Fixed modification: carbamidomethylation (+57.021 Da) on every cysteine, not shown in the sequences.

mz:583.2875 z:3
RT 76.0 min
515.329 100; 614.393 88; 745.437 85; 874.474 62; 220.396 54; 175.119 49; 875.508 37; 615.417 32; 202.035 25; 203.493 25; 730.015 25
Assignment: GSECAQGAIEMVNLIR
Match probability: 90%
Not ruled out: -
Elemental formula: C71H122N22O25S2
Error: +0.8 ppm
Explained intensity: 66%
Cleavages seen: 5 of 15
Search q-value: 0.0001
Protein: 6,7-dimethyl-8-ribityllumazine synthase (ribH, P66040)
Location: 136-151
Precursor neutral mass: 1746.841 Da
Order not fixed by the main ion series: G1-I9, N13-I15
What each peak is: 175.119 y1, 515.329 y4, 614.393 y5, 745.437 y6, 874.474 y7

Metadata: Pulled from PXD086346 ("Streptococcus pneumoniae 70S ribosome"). The sample was sourced from Streptococcus pneumoniae TIGR4. Proteins were cut into peptides with trypsin. Spectrometer: Q Exactive HF.